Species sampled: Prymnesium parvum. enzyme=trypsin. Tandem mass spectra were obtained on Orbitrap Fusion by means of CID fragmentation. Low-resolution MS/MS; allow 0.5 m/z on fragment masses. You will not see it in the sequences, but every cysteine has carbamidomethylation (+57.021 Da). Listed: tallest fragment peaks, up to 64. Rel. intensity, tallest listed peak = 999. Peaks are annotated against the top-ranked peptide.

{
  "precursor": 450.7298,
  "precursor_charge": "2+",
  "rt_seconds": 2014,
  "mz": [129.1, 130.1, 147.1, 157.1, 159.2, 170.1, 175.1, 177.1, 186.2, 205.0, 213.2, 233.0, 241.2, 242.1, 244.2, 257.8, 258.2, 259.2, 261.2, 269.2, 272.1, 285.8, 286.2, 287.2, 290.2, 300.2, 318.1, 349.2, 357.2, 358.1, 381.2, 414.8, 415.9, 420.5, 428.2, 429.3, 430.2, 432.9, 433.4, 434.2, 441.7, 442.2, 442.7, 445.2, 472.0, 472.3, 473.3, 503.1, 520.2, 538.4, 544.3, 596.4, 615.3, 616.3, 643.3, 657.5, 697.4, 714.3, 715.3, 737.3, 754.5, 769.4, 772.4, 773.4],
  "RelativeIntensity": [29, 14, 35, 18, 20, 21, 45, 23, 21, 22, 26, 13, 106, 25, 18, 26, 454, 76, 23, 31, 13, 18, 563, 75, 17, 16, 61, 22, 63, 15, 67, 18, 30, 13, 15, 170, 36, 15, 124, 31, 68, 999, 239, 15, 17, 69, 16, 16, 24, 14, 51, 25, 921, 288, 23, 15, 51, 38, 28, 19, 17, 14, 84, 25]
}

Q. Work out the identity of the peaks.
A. 129.1 = y_1-H2O, 147.1 = y_1, 258.2 = a_2, 261.2 = y_2, 286.2 = b_2, 357.2 = b_3, 358.1 = b_3 M+1, 429.3 = y_4, 430.2 = y_4 M+1, 442.2 = precursor-H2O++, 442.7 = precursor-NH3++, 472.3 = b_4, 473.3 = b_4 M+1, 544.3 = y_5, 615.3 = y_6, 616.3 = y_6 M+1, 697.4 = y_7-NH3, 714.3 = y_7

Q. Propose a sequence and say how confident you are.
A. {"WVADPANK": 0.99}

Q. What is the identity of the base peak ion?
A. m/z 442.2 corresponds to precursor-H2O++, i.e. the whole peptide after loss of water.